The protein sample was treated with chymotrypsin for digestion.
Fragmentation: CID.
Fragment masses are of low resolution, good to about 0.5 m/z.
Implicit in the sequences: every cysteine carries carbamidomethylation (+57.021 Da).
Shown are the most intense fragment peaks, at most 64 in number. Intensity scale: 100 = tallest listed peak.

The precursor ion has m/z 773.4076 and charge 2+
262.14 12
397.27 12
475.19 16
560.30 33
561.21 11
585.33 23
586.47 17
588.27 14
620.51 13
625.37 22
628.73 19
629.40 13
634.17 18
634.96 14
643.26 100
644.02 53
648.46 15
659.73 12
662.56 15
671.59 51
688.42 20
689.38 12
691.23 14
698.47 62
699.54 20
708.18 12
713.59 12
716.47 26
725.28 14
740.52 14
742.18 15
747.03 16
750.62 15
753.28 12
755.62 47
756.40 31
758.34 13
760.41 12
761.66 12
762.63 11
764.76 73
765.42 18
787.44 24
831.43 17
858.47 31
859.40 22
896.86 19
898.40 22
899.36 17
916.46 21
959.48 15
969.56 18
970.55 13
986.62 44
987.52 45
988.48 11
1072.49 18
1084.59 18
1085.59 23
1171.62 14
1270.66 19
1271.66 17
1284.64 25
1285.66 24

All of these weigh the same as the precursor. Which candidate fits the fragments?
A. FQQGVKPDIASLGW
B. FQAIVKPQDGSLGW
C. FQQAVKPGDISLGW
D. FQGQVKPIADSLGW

Option: D; peptide: FQGQVKPIADSLGW. The counts of b and y ions that match are 15 for A, 13 for B, 11 for C and 18 for D.

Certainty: secure
Fragment annotation:
262.14 y2
648.46 y6
858.47 y8
986.62 y9
1085.59 y10
1270.66 y12
560.30 b5
688.42 b6
898.40 b8
969.56 b9
1084.59 b10
1171.62 b11
1284.64 b12
671.59 b13^2
764.76 p-18^2
561.21 b5 isotope
859.40 y8 isotope
970.55 b9 isotope
1271.66 y12 isotope
1285.66 b12 isotope